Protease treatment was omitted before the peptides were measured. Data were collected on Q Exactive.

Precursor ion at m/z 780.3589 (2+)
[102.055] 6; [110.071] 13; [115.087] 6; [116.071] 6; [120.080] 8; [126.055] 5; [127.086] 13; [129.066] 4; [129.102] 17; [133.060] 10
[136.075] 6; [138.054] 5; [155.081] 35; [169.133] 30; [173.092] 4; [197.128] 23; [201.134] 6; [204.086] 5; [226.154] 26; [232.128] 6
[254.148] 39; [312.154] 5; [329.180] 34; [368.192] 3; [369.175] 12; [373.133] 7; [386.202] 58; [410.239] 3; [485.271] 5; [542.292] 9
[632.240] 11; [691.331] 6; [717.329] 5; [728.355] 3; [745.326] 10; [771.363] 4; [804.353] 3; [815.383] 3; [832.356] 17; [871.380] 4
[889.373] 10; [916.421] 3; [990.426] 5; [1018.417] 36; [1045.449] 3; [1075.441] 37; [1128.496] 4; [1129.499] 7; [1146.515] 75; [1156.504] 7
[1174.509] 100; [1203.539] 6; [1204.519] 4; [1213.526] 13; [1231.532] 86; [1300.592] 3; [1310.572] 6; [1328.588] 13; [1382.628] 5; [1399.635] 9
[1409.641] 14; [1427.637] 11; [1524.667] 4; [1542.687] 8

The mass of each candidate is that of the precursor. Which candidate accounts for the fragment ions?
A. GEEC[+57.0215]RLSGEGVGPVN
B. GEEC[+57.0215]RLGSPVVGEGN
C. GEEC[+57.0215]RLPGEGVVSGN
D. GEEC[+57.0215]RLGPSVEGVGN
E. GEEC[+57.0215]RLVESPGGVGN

Option: A; peptide: GEEC[+57.0215]RLSGEGVGPVN. In terms of matched b and y ions, the counts are 18 for A, 6 for B, 5 for C, 5 for D and 5 for E.

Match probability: 98%
Interpreted peaks:
102.055: immonium E
127.086: GP-CO internal
133.060: y1
155.081: GP internal
169.133: PV-CO internal
197.128: PV internal
232.128: y2
254.148: VGP internal
312.154: y3-NH3
329.180: y3
368.192: y4-H2O
369.175: y4-NH3
386.202: y4
485.271: y5
542.292: y6
632.240: b5
717.329: a6
728.355: y8
745.326: b6
815.383: y9
832.356: b7
871.380: b8-H2O
889.373: b8
990.426: a9
1018.417: b9
1075.441: b10
1146.515: a11
1156.504: b11-H2O
1174.509: b11
1203.539: a12
1213.526: b12-H2O
1231.532: b12
1300.592: a13
1310.572: b13-H2O
1328.588: b13
1409.641: b14-H2O
1427.637: b14